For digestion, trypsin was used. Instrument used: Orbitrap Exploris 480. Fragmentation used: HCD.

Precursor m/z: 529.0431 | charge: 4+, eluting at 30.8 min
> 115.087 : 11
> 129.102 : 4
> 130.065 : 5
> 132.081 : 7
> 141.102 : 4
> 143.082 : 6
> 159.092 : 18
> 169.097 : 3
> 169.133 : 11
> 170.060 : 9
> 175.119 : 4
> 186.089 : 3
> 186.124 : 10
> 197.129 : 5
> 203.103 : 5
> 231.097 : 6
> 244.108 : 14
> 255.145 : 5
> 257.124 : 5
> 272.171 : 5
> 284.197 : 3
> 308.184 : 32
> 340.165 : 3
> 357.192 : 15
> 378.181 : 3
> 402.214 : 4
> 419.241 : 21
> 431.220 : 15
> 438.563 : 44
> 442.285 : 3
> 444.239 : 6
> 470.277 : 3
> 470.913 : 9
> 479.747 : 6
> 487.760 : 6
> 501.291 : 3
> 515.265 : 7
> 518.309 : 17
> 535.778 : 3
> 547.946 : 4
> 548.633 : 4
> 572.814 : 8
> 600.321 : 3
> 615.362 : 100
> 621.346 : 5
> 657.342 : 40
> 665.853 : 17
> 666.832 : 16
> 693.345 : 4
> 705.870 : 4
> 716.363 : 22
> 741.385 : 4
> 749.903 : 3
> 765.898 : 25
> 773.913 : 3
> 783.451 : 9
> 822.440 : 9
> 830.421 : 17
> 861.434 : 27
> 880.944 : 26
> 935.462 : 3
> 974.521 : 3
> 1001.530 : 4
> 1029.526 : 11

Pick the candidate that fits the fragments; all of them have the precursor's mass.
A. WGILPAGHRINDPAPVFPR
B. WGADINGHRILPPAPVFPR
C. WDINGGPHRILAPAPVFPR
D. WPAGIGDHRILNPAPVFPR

A - WGILPAGHRINDPAPVFPR. b and y ions matched: 16 for A, 11 for B, 10 for C and 10 for D.

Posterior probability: 99%
Explained peaks:
y1+	175.119
y2+	272.171
y3+	419.241
y4+	518.309
y5+	615.362
y5++	308.184
y7+	783.451
y14++	773.913
y15++	822.440
y15+++	548.633
b2+	244.108
b3+	357.192
b4+	470.277
b12++	665.853
b12+++	444.239
b14++	749.903
y2-NH3+	255.145
y3-NH3+	402.214
b12-NH3++	657.342
b13-NH3++	705.870
b14-NH3++	741.385
a4+	442.285
internal PA-CO	141.102
internal PA	169.097
internal PV-CO	169.133
internal PV	197.129
internal GIL	284.197
W immonium	159.092